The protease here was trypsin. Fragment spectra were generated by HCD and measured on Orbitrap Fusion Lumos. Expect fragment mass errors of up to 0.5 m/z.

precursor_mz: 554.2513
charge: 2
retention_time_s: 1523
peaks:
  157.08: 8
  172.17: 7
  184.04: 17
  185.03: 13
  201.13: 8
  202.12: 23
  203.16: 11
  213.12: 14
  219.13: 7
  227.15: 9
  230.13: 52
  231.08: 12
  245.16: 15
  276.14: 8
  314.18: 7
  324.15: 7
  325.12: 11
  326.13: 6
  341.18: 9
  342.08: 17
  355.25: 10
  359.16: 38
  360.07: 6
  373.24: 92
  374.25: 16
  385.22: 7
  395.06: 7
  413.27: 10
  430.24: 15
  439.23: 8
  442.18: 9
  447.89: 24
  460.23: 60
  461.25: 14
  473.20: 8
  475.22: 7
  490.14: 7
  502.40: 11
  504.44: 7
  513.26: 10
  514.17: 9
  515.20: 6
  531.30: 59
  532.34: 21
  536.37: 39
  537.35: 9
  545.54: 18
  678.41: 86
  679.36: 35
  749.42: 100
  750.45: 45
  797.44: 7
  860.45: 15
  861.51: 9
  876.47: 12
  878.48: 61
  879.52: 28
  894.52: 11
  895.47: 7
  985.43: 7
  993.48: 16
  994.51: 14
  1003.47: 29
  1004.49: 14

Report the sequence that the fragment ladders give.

Converting the precursor at m/z 554.2513 (2+) to neutral mass gives 1106.488 Da.

Beginning at water plus a proton (19.018), read the y ions from the C-terminus:
y2 276.14: +257.12 = possibly A + W, or E + K/Q, or R + T
y3 373.24: +97.10 = P
y4 460.23: +86.99 = S
y5 531.30: +71.07 = A
y6 678.41: +147.11 = F
y7 749.42: +71.01 = A
y8 878.48: +129.06 = E
y9 993.48: +115.00 = D
Subtract the last y ion from the whole peptide (MH+): 114.02 = N

b series read N-terminus first; origin at a proton (1.007):
b2 230.13: +229.12 = possibly D + N, or K/Q + T
b3 359.16: +129.03 = E
b4 430.24: +71.08 = A

Putting the steps together: NDEAFASP[gap 257.12]. This is not a full sequence.

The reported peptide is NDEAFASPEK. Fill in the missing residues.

257.12: EK, 257.138 by calculation
The whole peptide comes to 1106.488 Da, against 1106.488 measured.

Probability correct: 99%
Peaks accounted for:
749.42: y7
373.24: y3
678.41: y6
878.48: y8
460.23: y4
531.30: y5
230.13: b2
750.45: y7 M+1
359.16: b3
679.36: y6 M+1
879.52: y8 M+1
202.12: a2
532.34: y5 M+1
545.54: parent-H2O++
342.08: b3-NH3
993.48: y9
374.25: y3 M+1
430.24: b4
860.45: y8-H2O
461.25: y4 M+1
213.12: b2-NH3
413.27: b4-NH3
355.25: y3-H2O
513.26: y5-H2O
341.18: b3-H2O
861.51: y8-H2O M+1
276.14: y2
360.07: b3 M+1